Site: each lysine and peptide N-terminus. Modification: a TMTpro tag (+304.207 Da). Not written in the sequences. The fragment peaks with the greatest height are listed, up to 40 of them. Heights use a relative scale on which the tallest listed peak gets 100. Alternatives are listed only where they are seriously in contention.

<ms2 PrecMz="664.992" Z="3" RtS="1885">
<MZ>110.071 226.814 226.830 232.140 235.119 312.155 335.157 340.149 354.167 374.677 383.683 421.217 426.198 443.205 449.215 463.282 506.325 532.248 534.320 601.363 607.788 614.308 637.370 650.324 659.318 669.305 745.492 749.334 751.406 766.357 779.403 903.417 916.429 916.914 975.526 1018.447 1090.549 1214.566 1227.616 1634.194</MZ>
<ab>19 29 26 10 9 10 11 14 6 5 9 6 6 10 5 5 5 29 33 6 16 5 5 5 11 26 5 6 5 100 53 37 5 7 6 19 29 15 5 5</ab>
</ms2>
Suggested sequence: GTAMNPVDHPHGGGEGR
Reliability: 99%
Competing matches: n/a
Mods: only the fixed ones
Molecular formula: C76[13C]7H130N26[15N]2O27S
Monoisotopic mass: 1991.9556 Da
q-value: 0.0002
Measured neutral mass: 1991.954 Da
Identified fragments: 766.357 is y8; 779.403 is b5; 903.417 is y9; 534.320 is b3; 532.248 is y6; 1090.549 is b8; 669.305 is y7; 1018.447 is y10; 110.071 is immonium H; 607.788 is y12^2; 1214.566 is y12; 659.318 is precursor-NH3^3; 335.157 is y7^2; 312.155 is internal PVD; 232.140 is y2; 443.205 is y9-H2O^2; 235.119 is internal HP; 383.683 is y8^2; 749.334 is y8-NH3; 426.198 is internal NPVD; 975.526 is b7; 506.325 is a3; 463.282 is b2; 614.308 is b9^2; 1227.616 is b9; 374.677 is y8-H2O^2; 751.406 is a5; 449.215 is internal PVDH

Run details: Enzyme used for proteolysis: trypsin. Acquired on Orbitrap Fusion Lumos.